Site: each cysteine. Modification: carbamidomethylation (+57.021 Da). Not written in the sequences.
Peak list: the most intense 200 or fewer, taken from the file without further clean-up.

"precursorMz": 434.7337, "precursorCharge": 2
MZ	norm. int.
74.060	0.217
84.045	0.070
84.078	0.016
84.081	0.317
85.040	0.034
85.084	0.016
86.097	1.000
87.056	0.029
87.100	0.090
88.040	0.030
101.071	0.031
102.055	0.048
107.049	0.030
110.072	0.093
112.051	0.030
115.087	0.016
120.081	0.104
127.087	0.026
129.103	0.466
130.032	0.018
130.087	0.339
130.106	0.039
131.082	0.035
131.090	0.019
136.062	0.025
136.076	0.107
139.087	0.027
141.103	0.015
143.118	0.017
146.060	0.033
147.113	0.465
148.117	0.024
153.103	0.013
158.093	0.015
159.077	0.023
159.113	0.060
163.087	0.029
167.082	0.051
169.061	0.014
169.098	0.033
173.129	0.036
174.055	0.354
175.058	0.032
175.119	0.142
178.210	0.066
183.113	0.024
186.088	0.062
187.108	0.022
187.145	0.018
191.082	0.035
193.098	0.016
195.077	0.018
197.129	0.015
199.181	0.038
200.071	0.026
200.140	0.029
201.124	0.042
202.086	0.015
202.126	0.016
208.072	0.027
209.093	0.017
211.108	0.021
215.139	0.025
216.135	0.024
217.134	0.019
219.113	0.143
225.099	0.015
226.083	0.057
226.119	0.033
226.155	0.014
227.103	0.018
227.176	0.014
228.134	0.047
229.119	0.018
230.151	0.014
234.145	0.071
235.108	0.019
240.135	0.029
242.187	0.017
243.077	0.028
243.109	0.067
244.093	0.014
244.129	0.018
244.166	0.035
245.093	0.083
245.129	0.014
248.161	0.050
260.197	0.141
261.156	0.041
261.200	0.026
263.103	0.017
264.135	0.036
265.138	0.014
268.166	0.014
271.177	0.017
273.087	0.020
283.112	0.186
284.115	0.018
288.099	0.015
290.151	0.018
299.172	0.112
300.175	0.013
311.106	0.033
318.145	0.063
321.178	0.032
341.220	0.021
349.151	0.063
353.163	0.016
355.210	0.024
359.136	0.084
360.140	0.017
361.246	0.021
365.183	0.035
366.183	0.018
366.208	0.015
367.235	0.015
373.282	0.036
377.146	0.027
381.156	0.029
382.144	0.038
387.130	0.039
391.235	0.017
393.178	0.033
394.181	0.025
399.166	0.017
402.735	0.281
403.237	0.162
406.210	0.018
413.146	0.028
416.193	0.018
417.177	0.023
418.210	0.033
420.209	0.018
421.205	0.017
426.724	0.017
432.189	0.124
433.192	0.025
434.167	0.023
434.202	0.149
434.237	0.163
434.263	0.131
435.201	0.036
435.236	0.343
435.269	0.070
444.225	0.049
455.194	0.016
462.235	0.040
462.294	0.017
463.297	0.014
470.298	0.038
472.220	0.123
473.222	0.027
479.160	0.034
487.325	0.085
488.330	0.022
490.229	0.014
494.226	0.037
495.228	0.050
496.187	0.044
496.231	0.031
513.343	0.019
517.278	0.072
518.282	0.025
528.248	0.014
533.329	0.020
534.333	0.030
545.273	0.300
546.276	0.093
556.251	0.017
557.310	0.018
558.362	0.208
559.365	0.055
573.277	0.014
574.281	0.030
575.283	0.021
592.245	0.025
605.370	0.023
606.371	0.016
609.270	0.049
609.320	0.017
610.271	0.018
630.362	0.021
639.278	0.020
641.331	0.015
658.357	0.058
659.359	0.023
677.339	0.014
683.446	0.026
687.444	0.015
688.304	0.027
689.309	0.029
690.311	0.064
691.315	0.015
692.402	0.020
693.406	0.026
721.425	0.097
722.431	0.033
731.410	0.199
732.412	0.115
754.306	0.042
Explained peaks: {"147.113": "y1+", "260.197": "y2+", "373.282": "y3+", "487.325": "y4+", "244.166": "y4++", "558.362": "y5+", "721.425": "y6+", "311.106": "b2+", "382.144": "b3+", "496.187": "b4+", "609.270": "b5+", "129.103": "y1-H2O+", "130.087": "y1-NH3+", "242.187": "y2-H2O+", "470.298": "y4-NH3+", "318.145": "b3-CH4SO+", "432.189": "b4-CH4SO+", "479.160": "b4-NH3+", "545.273": "b5-CH4SO+", "592.245": "b5-NH3+", "658.357": "b6-CH4SO+", "283.112": "a2+", "402.735": "parent-CH4SO++", "299.172": "int(ANL)", "341.220": "int(NLI)", "349.151": "int(YAN)", "462.235": "int(YANL)", "84.081": "imm. K-NH3", "86.097": "imm. L/I", "87.056": "imm. N", "136.076": "imm. Y", "85.084": "imm. K-NH3 13C", "87.100": "imm. L/I 13C", "130.106": "y1-H2O+ 13C", "131.090": "y1-NH3+ 13C", "148.117": "y1+ 13C", "261.200": "y2+ 13C", "284.115": "a2+ 13C", "300.175": "int(ANL) 13C", "403.237": "parent-CH4SO++ 13C", "433.192": "b4-CH4SO+ 13C", "488.330": "y4+ 13C", "546.276": "b5-CH4SO+ 13C", "559.365": "y5+ 13C", "610.271": "b5+ 13C", "659.359": "b6-CH4SO+ 13C", "722.431": "y6+ 13C"}
Top candidate: M(+15.99)YANLIK (prob. 99%)
Modified residues: oxidation on M1
Calculated mass: 867.4524 Da
Backbone bonds with an ion: 6 of 6
Measured neutral mass: 867.453 Da

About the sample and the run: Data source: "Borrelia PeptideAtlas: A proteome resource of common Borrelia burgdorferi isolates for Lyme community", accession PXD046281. Species of origin: Borreliella burgdorferi. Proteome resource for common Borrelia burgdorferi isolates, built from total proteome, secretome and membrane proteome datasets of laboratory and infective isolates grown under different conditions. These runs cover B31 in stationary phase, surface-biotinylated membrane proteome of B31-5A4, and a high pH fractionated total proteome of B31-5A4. Sample details: run type: fraction series; strain: B31-5A4; extract: total proteome, high pH reversed-phase fractionation; fraction: fraction 3.